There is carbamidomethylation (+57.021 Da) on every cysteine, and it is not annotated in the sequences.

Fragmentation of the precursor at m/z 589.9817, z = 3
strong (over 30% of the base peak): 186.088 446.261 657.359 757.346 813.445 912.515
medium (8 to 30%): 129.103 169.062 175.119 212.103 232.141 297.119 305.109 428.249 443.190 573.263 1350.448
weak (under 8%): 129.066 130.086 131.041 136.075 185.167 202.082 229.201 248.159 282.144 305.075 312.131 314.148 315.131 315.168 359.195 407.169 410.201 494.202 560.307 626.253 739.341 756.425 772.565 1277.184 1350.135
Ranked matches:
1) (+42.01)-SGQQSNLVVGVPNPTTK, confident, 99%
Elemental formula: C75H126N22O27
Calculated monoisotopic mass: 1766.9163 Da
Mass error: +4.0 ppm
Bonds covered: 10 of 16
From protein: HAD-superfamily hydrolase (SMACR_05609, A0A8S8ZQK8)
Species: Sordaria macrospora
Measured neutral mass: 1766.923 Da
Fragment annotation: 129.103 -> y1-H2O, 130.086 -> y1-NH3, 169.062 -> b2-H2O, 186.088 -> internal GQ, 202.082 -> internal SN, 212.103 -> internal PN, 248.159 -> y2, 297.119 -> b3-H2O, 314.148 -> internal GQQ, 315.131 -> b3, 315.168 -> internal SNL, 410.201 -> internal PNPT, 428.249 -> y4-H2O, 443.190 -> b4, 446.261 -> y4, 560.307 -> y5, 626.253 -> b6-H2O, 657.359 -> y6, 739.341 -> b7-H2O, 756.425 -> y7, 757.346 -> b7, 813.445 -> y8, 912.515 -> y9

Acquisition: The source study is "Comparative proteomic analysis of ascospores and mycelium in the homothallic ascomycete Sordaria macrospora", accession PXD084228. Species: Sordaria macrospora. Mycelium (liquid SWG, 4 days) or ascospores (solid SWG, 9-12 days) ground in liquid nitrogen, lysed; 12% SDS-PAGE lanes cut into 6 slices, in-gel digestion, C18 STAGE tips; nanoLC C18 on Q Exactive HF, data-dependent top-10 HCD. Sample details: genotype: wild type; medium: SWG medium. The sample was digested using trypsin. Measured on Q Exactive HF (HCD).